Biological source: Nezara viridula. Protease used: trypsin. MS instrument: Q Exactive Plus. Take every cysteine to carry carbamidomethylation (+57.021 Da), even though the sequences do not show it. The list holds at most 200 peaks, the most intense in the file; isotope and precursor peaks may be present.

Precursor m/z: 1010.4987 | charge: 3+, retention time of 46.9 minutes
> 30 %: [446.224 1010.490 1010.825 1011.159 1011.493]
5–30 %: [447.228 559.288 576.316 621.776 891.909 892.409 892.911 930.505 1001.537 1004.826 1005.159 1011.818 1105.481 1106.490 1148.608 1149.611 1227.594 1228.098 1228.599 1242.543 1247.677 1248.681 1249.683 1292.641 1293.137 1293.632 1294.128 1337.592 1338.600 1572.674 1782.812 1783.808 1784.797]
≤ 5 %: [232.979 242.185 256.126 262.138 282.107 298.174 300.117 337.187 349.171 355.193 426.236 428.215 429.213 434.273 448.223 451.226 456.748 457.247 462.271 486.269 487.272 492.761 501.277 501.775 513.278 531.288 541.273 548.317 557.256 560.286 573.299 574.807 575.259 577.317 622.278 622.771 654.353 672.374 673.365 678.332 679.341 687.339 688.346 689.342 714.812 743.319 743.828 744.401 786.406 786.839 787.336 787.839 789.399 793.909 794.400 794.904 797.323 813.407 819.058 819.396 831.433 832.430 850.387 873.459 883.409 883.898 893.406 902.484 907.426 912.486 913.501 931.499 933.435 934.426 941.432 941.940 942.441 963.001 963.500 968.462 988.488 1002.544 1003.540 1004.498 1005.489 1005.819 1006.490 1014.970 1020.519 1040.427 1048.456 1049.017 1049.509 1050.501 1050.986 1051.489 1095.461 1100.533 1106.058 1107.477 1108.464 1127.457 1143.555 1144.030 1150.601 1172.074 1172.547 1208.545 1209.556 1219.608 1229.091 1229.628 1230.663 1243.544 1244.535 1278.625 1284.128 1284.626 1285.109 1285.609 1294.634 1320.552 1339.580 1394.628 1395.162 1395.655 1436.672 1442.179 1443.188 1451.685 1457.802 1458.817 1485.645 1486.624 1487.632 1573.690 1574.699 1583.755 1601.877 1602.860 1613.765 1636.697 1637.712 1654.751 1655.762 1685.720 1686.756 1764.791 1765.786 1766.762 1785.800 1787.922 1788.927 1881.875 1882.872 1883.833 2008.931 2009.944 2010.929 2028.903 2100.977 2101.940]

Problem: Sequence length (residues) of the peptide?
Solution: Residues: 28.

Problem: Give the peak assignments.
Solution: 242.185 [b2] | 256.126 [PAS internal] | 262.138 [y2] | 282.107 [PSD-H2O internal] | 298.174 [PIS internal] | 300.117 [PSD internal] | 337.187 [b6 2+] | 349.171 [y3] | 426.236 [PASVA internal] | 428.215 [y4-H2O] | 434.273 [a4] | 446.224 [y4] | 447.228 [y4 13C] | 456.748 [b9-H2O 2+] | 457.247 [b9-H2O 2+ 13C] | 462.271 [b4] | 492.761 [b10-NH3 2+] | 501.277 [b10 2+] | 501.775 [b10 2+ 13C] | 541.273 [PISGW internal] | 548.317 [a5] | 557.256 [y5-H2O] | 559.288 [b5-NH3] | 560.286 [b5-NH3 13C] | 573.299 [PASVAF internal] | 574.807 [b11 2+] | 575.259 [y5] | 576.316 [b5] | 577.317 [b5 13C] | 621.776 [y11 2+] | 622.278 [y11 2+ 13C] | 673.365 [b6] | 678.332 [PISGWH internal] | 688.346 [y6] | 714.812 [y12 2+] | 743.319 [y13 2+] | 743.828 [y13 2+ 13C] | 744.401 [b7] | 786.839 [y14 2+] | 787.336 [y14 2+ 13C] | 787.839 [y14 2+ 13C2] | 831.433 [b8] | 832.430 [b8 13C] | 883.409 [y16-NH3 2+] | 891.909 [y16 2+] | 892.409 [y16 2+ 13C] | 892.911 [y16 2+ 13C2] | 893.406 [y16 2+ 13C3] | 912.486 [b9-H2O] | 930.505 [b9] | 933.435 [y8] | 941.432 [y17 2+] | 941.940 [y17 2+ 13C] | 942.441 [y17 2+ 13C2] | 963.001 [b18 2+] | 963.500 [b18 2+ 13C] | 1001.537 [b10] | 1002.544 [b10 13C] | 1003.540 [b10 13C2] | 1004.498 [parent-H2O 3+] | 1004.826 [parent-H2O 3+ 13C] | 1005.159 [parent-H2O 3+ 13C2] | 1005.489 [parent-H2O 3+ 13C3] | 1010.490 [parent 3+] | 1010.825 [parent 3+ 13C] | 1011.159 [parent 3+ 13C2] | 1011.493 [parent 3+ 13C3] | 1014.970 [y18 2+] | 1048.456 [y9] | 1049.017 [b20 2+] | 1050.501 [y19 2+] | 1105.481 [y10] | 1106.058 [b21 2+] | 1106.490 [y10 13C] | 1143.555 [y21 2+] | 1148.608 [b11] | 1149.611 [b11 13C] | 1219.608 [b23-NH3 2+] | 1227.594 [y23 2+] | 1228.098 [b23 2+] | 1228.599 [b23 2+ 13C] | 1229.091 [b23 2+ 13C2] | 1230.663 [b12-NH3] | 1242.543 [y11] | 1243.544 [y11 13C] | 1247.677 [b12] | 1248.681 [b12 13C] | 1249.683 [b12 13C2] | 1284.128 [b24-NH3 2+] | 1284.626 [y24 2+] | 1292.641 [b24 2+] | 1293.137 [b24 2+ 13C] | 1293.632 [b24 2+ 13C2] | 1294.128 [b24 2+ 13C3] | 1394.628 [y26 2+] | 1442.179 [b27 2+] | 1457.802 [b14] | 1458.817 [b14 13C] | 1485.645 [y13] | 1572.674 [y14] | 1573.690 [y14 13C] | 1574.699 [y14 13C2] | 1601.877 [b16] | 1764.791 [y16-H2O] | 1765.786 [y16-NH3] | 1782.812 [y16] | 1783.808 [y16 13C] | 1784.797 [y16 13C2] | 1785.800 [y16 13C3] | 1787.922 [b17] | 1788.927 [b17 13C] | 1881.875 [y17] | 1882.872 [y17 13C]

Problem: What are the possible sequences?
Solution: KIGYNPASVAFVPISGWHGDNMLEPSDK [99%]

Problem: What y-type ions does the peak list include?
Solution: y2, y3, y4, y5, y6, y8, y9, y10, y11, y12, y13, y14, y16, y17, y18, y19, y21, y23, y24 and y26.